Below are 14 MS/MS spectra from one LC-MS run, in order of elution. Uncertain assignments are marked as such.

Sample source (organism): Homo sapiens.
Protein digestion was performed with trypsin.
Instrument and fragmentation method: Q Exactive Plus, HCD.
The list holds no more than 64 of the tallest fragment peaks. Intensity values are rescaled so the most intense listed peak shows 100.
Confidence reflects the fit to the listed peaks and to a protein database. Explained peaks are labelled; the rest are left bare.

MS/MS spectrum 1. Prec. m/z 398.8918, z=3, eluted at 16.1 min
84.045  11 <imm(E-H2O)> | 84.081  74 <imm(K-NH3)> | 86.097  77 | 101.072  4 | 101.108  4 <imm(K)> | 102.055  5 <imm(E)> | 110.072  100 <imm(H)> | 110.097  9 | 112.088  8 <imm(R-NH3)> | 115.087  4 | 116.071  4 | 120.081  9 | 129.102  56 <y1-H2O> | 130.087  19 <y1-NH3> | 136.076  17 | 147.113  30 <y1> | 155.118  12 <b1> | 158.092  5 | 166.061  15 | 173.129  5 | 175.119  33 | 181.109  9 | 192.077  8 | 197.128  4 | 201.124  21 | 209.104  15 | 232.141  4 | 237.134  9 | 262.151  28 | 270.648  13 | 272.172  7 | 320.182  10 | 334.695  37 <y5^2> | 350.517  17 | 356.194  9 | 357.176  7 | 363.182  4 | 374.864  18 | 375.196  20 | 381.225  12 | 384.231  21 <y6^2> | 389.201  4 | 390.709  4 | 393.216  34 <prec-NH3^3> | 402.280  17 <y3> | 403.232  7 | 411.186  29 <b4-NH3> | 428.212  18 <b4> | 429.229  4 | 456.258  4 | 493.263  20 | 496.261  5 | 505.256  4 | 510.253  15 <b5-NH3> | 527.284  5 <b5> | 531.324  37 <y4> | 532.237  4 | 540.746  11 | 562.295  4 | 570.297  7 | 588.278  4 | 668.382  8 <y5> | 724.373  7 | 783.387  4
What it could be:
* [Delta:H(2)C(2)]-KASDVHEVRK, 75%
* none of these, 25%
Neutral mass: 1193.654 Da

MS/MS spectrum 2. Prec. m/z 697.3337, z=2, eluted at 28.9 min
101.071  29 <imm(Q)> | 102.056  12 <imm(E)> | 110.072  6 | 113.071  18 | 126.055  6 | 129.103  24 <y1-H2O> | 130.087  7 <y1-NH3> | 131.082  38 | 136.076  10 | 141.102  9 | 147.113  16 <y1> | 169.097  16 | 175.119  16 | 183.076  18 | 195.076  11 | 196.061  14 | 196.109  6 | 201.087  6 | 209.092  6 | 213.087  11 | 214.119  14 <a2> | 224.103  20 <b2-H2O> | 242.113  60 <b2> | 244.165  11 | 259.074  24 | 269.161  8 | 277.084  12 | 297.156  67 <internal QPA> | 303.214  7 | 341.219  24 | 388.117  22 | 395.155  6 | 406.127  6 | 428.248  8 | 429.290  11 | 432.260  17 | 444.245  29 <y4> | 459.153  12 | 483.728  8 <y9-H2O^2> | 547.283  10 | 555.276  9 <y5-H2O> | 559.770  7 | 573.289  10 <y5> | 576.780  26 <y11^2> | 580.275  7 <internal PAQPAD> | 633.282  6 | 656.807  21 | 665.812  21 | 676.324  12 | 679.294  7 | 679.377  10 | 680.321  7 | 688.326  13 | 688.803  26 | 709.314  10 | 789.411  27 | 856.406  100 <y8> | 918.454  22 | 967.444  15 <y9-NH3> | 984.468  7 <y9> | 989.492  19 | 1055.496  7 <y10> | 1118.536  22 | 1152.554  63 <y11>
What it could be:
* [Acetyl]-AQPAQPADEPAEK, 75%
* none of these, 25%
Neutral mass: 1392.653 Da

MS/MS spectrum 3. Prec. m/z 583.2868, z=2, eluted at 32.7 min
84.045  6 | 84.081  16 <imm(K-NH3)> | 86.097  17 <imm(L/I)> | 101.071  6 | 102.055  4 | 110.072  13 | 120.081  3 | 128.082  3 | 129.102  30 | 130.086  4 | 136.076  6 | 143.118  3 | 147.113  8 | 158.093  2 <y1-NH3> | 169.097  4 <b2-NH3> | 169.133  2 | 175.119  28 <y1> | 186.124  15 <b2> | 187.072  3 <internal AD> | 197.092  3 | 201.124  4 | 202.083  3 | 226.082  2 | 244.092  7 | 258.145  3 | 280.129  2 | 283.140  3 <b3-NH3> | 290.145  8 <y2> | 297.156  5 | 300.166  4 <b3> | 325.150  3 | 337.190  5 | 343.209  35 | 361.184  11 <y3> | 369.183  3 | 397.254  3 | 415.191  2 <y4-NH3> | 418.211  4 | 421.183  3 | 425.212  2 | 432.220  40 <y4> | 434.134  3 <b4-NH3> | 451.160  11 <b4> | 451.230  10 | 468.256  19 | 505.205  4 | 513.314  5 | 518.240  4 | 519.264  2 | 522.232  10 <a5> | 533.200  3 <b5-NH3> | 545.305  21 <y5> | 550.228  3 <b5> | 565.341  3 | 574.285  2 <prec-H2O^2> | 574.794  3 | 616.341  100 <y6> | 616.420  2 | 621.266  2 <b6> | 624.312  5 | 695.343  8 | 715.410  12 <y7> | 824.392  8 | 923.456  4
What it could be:
* GKNC[Trioxidation]VAIAADR, 90%
Elemental formula: C45H80N16O18S; Intensity explained: 56%; Species: Homo sapiens; Neutral mass: 1164.559 Da

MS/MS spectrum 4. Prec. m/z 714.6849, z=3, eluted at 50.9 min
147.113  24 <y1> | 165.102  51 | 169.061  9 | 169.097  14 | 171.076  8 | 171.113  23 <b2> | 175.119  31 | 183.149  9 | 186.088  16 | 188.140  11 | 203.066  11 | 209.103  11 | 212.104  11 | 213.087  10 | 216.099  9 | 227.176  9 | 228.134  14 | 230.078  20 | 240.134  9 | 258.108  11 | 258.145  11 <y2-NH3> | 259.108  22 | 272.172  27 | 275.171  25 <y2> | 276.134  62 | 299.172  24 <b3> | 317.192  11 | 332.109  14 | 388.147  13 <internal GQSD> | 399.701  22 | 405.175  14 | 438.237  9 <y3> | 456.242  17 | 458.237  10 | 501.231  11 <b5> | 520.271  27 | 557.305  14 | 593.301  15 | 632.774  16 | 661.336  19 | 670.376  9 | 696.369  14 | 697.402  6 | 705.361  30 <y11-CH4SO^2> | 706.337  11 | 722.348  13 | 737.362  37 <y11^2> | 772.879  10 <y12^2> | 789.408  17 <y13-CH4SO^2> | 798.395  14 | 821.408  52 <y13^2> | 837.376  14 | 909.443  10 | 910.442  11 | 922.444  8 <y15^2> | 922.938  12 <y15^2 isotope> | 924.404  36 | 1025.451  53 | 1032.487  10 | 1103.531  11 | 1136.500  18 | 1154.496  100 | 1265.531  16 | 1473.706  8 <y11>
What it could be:
* LGQSDPAPLQH[Carbamidomethyl]QM[Oxidation]DIYQK, 35%
* none of these, 65%
Neutral mass: 2141.033 Da

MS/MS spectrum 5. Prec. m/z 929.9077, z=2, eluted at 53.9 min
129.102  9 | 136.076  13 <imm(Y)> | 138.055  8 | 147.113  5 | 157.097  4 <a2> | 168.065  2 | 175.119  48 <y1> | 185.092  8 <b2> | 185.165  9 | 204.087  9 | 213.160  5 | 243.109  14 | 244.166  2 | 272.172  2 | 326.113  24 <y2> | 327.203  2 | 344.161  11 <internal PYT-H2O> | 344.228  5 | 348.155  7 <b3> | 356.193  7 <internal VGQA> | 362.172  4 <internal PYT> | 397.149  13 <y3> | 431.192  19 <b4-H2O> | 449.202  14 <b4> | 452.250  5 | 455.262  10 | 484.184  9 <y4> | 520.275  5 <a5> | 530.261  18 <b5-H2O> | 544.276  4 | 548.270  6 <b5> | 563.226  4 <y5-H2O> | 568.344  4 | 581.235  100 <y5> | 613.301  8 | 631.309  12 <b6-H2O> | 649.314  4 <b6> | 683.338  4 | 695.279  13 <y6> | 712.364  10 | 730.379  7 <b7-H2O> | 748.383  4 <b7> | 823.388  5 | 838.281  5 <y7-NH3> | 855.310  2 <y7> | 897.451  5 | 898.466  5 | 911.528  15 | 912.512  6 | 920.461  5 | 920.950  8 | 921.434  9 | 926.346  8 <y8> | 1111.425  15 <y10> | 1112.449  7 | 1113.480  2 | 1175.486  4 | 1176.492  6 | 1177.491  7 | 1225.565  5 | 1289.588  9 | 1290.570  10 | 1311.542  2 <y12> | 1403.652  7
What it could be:
* SPYTVTVGQAC[Carbamidomethyl]NPSAC[Trioxidation]R, 90%
Elemental formula: C74H119N23O29S2; Intensity explained: 62%; Species: Homo sapiens; Neutral mass: 1857.801 Da

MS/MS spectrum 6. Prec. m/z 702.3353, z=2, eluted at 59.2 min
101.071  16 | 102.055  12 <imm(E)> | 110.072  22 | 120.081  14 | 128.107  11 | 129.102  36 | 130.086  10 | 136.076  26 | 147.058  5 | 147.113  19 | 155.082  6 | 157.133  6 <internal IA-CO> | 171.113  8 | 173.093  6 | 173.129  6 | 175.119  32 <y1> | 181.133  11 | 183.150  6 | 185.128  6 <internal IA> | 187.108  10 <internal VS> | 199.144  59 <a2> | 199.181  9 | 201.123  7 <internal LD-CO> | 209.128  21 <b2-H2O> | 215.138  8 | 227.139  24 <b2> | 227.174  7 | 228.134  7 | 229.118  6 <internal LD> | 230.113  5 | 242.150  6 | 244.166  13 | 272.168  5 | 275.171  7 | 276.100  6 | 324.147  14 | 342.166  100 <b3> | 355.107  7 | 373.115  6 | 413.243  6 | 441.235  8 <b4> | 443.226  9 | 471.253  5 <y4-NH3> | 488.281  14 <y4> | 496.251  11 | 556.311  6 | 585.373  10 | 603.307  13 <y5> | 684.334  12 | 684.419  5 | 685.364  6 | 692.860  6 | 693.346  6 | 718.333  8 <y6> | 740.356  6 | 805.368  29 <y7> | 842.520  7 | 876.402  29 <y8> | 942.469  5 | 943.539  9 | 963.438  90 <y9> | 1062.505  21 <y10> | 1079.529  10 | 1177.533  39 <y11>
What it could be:
* [Acetyl]-ALDVSASDDEIAR, 80%
* none of these, 20%
Neutral mass: 1402.656 Da

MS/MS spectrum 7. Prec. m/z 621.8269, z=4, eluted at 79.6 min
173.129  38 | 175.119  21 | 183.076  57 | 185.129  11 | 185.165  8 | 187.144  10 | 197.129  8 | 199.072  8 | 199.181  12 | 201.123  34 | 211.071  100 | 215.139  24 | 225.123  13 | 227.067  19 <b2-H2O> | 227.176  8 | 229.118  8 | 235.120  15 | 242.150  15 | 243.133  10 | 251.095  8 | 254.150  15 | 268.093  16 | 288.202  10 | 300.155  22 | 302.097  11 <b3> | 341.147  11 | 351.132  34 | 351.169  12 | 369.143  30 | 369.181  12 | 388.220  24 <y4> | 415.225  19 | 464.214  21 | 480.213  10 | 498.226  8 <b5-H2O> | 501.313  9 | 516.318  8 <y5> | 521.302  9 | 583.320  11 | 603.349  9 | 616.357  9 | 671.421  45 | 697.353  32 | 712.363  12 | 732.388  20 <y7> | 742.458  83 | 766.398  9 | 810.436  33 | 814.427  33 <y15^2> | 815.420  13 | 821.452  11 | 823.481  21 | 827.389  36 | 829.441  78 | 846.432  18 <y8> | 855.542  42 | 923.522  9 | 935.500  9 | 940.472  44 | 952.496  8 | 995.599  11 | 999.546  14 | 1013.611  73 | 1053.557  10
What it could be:
* EDGLTVIQPHSLSFINSEKPSGK selected as M+1, 75%
* EDGLTVIQ[Deamidated]PHSLSFINSEKPSGK, 15%
Species: Homo sapiens; Neutral mass: 2483.278 Da (M+1 peak)

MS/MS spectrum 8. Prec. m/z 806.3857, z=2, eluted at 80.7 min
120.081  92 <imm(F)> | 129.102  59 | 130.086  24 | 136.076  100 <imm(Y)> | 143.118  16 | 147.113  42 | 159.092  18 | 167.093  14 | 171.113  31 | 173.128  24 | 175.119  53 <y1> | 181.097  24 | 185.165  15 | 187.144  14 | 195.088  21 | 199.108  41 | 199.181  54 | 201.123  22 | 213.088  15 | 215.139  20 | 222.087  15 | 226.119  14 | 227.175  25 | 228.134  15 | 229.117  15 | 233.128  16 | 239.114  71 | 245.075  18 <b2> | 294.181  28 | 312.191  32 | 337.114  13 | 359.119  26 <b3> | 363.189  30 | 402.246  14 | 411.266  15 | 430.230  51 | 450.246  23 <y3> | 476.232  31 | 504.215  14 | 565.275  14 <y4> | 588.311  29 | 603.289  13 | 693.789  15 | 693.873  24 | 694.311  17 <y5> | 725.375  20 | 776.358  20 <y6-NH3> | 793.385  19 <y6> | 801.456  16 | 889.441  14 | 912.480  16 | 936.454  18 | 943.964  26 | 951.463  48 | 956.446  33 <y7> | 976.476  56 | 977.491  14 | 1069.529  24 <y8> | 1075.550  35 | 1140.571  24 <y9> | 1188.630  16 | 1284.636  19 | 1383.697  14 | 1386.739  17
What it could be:
* DENLALYVEN[Deamidated]QFR, 98%
Elemental formula: C71H106N18O25; Intensity explained: 27%; Species: Homo sapiens; Neutral mass: 1610.757 Da

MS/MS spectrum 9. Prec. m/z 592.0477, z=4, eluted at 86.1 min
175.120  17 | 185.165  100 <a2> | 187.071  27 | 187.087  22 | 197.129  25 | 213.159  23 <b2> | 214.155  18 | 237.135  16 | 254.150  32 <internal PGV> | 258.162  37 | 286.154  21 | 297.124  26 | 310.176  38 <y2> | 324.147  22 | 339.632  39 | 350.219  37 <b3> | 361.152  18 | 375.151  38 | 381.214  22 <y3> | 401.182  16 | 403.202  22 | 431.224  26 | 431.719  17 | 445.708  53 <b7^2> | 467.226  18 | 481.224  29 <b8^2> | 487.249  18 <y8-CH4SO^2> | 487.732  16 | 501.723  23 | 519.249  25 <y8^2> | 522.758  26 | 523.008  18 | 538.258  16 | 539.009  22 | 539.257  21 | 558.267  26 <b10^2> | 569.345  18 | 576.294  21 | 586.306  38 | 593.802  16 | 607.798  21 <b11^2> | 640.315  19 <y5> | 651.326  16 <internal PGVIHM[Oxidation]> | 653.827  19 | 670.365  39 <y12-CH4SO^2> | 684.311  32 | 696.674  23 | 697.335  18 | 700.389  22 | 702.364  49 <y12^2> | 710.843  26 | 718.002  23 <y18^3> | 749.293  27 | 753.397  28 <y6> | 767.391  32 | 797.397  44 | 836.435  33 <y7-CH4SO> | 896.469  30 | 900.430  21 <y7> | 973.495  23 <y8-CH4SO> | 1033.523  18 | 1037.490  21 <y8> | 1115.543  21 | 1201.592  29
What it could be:
* LVHWC[Carbamidomethyl]HGAPGVIHM[Oxidation]LMQAYK selected as M+1, 98%
Elemental formula: C107H162N30O25S3; Intensity explained: 41%; Species: Homo sapiens; Neutral mass: 2364.162 Da (M+1 peak)

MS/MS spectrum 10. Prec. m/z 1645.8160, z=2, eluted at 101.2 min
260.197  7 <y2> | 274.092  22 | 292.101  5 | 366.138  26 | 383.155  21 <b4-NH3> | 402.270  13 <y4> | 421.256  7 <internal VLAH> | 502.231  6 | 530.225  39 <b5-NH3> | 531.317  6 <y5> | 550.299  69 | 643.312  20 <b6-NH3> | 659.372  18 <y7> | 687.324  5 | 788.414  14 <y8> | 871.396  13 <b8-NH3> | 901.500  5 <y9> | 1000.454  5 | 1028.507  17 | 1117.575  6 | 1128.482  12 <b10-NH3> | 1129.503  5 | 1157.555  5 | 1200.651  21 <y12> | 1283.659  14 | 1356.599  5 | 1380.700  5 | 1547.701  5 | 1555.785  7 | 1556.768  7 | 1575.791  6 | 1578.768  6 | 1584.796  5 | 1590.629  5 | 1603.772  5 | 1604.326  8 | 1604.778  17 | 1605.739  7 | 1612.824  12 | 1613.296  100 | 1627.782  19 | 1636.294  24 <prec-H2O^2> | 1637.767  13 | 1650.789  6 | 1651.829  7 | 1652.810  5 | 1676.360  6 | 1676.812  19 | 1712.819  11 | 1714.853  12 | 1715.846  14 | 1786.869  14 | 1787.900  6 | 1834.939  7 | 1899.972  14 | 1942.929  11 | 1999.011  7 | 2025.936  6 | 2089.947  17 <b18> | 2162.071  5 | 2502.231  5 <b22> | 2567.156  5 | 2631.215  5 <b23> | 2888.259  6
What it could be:
* QAEAFLNNQEYVLAHTEMPTTLEGAEAAIK selected as M+1, 55%
* none of these, 45%
Neutral mass: 3289.617 Da (M+1 peak)

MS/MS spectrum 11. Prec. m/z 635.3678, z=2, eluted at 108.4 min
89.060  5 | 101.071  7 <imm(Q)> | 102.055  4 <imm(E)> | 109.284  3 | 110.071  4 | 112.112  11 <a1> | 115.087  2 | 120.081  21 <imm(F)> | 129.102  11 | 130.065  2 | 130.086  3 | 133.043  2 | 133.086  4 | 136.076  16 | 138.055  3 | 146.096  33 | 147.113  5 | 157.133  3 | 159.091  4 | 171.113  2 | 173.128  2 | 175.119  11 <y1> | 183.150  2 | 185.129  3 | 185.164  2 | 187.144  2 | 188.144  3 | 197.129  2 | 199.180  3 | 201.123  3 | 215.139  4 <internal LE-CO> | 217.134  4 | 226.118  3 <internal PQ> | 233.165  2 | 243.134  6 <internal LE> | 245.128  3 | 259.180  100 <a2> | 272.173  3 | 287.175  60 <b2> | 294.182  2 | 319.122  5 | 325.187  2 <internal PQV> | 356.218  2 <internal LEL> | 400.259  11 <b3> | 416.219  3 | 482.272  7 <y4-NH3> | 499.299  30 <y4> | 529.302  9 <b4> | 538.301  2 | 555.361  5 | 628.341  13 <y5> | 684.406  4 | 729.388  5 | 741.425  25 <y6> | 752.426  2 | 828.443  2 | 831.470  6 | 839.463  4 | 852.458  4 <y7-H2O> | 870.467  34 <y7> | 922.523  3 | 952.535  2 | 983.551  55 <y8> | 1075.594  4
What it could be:
* [Delta:H(2)C(2)]-LFLELEPQVR, 80%
* none of these, 20%
Neutral mass: 1268.721 Da

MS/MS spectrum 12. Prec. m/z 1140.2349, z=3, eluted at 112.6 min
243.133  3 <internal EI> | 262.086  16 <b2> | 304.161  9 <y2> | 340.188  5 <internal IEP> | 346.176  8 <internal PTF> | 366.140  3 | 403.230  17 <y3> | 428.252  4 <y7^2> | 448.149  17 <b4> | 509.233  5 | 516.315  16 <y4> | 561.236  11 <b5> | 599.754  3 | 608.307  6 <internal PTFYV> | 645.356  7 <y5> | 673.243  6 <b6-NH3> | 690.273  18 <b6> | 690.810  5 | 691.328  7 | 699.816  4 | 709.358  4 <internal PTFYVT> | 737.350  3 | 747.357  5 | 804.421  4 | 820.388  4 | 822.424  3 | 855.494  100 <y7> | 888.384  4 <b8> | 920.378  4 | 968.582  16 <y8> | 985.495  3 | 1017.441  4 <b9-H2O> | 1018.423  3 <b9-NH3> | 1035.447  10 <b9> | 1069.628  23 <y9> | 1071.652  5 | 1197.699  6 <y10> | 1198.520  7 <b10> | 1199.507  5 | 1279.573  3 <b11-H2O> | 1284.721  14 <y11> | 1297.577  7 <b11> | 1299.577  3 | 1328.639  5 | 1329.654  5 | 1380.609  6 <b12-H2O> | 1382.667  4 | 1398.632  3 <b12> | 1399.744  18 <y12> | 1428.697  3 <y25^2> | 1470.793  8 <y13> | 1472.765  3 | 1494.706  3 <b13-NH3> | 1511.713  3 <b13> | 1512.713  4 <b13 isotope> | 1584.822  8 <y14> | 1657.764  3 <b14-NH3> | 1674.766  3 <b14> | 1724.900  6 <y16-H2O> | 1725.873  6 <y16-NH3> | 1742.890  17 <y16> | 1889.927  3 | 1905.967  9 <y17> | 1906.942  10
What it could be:
* NM[Oxidation]GEIEPTFYVTLYGTNADSQTLPLEIVER selected as M+2, 99%
Elemental formula: C151H234N36O52S; Intensity explained: 82%; Species: Homo sapiens; Neutral mass: 3417.683 Da (M+2 peak)

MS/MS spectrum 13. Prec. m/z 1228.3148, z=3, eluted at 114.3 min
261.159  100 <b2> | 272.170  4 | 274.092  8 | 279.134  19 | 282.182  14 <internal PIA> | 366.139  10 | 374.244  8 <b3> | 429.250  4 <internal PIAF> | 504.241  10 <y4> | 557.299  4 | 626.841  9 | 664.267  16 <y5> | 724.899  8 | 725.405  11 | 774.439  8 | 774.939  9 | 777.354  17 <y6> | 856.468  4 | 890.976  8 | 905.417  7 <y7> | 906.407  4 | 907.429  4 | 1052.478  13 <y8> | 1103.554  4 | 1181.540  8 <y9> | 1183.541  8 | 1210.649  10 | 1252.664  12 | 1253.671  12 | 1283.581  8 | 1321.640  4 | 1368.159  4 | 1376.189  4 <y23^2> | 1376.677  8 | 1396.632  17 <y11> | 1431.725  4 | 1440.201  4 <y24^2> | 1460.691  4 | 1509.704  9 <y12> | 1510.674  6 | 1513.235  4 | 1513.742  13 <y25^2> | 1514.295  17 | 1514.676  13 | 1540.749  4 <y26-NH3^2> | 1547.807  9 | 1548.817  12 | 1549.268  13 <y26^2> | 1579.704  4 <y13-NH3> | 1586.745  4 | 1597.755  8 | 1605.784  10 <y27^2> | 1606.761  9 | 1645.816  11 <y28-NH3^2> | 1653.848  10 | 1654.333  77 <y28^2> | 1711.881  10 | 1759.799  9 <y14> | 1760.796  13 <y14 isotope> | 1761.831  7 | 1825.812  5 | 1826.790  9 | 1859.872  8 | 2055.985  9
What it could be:
* FLIPIAFQQTN[Deamidated]RPVPVVYSLNTEFQLC[Carbamidomethyl]NNEK selected as M+2, 55%
* FLIPIAFQQTNRPVPVVYSLN[Deamidated]TEFQLC[Carbamidomethyl]NNEK selected as M+2, 15%
* FLIPIAFQQ[Deamidated]TNRPVPVVYSLNTEFQLC[Carbamidomethyl]NNEK selected as M+2, 10%
* FLIPIAFQ[Deamidated]QTNRPVPVVYSLNTEFQLC[Carbamidomethyl]NNEK selected as M+2, 5%
Species: Homo sapiens; Neutral mass: 3681.923 Da (M+2 peak)

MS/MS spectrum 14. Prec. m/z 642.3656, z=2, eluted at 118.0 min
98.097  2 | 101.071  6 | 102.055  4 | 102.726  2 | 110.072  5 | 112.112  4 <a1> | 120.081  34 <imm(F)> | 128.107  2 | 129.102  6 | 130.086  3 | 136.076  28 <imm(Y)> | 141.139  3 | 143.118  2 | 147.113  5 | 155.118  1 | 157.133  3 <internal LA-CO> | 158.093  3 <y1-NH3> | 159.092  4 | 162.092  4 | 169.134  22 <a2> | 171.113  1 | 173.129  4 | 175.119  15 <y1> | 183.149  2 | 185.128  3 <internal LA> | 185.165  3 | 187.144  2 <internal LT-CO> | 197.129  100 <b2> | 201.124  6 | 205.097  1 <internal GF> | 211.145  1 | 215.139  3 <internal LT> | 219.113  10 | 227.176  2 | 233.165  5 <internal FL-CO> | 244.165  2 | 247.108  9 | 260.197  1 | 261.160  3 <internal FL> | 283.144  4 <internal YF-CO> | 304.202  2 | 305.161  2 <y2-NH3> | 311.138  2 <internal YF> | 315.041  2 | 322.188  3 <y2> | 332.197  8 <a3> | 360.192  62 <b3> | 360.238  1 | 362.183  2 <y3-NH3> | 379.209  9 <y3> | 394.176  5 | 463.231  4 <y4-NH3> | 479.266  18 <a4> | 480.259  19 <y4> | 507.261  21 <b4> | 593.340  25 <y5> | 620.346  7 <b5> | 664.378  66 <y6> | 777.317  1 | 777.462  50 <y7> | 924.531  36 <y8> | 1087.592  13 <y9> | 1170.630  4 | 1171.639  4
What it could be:
* [Delta:H(2)C(2)]-LGYFLALTGFR, 85%
* none of these, 15%
Intensity explained: 84%; Species: Homo sapiens; Neutral mass: 1282.717 Da